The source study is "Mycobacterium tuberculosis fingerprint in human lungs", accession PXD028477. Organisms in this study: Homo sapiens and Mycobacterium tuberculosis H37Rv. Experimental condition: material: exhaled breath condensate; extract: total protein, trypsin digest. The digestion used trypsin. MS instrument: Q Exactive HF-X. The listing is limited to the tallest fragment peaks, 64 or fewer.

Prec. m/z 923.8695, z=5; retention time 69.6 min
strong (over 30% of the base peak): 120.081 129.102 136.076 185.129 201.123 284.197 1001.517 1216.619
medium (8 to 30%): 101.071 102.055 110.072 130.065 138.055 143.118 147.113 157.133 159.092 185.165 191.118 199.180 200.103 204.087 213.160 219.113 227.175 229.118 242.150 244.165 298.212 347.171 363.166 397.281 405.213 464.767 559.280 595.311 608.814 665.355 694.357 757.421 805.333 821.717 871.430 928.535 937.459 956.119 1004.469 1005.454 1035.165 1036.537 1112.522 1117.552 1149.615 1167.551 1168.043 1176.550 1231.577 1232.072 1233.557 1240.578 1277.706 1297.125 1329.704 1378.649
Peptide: DLGEENFKALVLIAFAQYLQQC(cys)PFEDHVKLVNEVTEFAK
Assignment confidence: good
Elemental formula: C210H320N50O63S2
Precursor mass error: +6.4 ppm
Matched intensity: 87%
Bond coverage: 19 of 38
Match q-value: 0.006
Protein's organism: Homo sapiens
Precursor neutral mass: 4614.311 Da
Residues whose order the peaks leave open: D1-L2, G3-F7, K8-A9, I13-A14, F15-Q17, P23-V28, N32-V34, T35-A38
Assigned peaks: 101.071 = immonium Q, 102.055 = immonium E, 110.072 = immonium H, 120.081 = immonium F, 129.102 = y1-H2O, 136.076 = immonium Y, 147.113 = y1, 157.133 = internal-AL-CO, 185.129 = internal-AL, 185.165 = internal-LV-CO, 191.118 = internal-AF-CO, 199.180 = internal-LI-CO, 200.103 = internal-AQ, 201.123 = a2, 213.160 = internal-LV, 219.113 = internal-AF, 227.175 = internal-LI, 229.118 = b2, 242.150 = internal-LQ, 284.197 = internal-ALV, 298.212 = internal-LIA, 347.171 = internal-FAQ, 363.166 = internal-AQY, 397.281 = internal-ALVL, 405.213 = internal-QYL, 559.280 = b10 2+, 595.311 = y5, 608.814 = b11 2+, 665.355 = b12 2+, 757.421 = b14 2+, 805.333 = b7, 937.459 = y8, 1001.517 = y17 2+, 1004.469 = b9, 1036.537 = y9, 1112.522 = y18 2+, 1117.552 = b10, 1149.615 = y10, 1167.551 = y19-H2O 2+, 1168.043 = y19-NH3 2+, 1176.550 = y19 2+, 1216.619 = b11, 1231.577 = y20-H2O 2+, 1232.072 = y20-NH3 2+, 1240.578 = y20 2+, 1277.706 = y11, 1297.125 = y21 2+, 1329.704 = b12, 1378.649 = y22 2+